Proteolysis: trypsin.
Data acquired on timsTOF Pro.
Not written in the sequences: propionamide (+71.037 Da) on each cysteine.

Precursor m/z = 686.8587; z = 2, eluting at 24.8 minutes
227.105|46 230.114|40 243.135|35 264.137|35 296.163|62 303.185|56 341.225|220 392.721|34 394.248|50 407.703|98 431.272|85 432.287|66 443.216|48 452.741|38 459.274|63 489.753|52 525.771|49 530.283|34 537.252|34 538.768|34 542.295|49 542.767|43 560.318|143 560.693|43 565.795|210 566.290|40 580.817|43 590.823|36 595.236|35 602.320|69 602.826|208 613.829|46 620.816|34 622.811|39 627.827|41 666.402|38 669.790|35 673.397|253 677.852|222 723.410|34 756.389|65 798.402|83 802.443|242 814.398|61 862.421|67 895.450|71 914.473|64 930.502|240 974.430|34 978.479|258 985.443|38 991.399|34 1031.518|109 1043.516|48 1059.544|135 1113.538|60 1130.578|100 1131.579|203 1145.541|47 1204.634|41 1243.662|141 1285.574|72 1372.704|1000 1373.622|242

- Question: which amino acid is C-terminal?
  Arginine (R)

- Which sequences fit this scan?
  ELAEQELEKQR (99%)

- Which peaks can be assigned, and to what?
  y3 at 431.272 | y4 at 560.318 | y5 at 673.397 | y6 at 802.443 | y7 at 930.502 | y8 at 1059.544 | y8^2 at 530.283 | y9 at 1130.578 | y9^2 at 565.795 | y10 at 1243.662 | b2 at 243.135 | b4 at 443.216 | y4-H2O at 542.295 | y6-H2O^2 at 392.721 | y9-NH3 at 1113.538 | y10-NH3^2 at 613.829 | b3-H2O at 296.163 | p-H2O^2 at 677.852 | p at 1372.704

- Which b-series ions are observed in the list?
  b2 and b4.

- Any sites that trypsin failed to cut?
  1 skipped, after K9.

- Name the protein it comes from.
  Plectin (PLEC, Q15149), residues 1825 to 1835.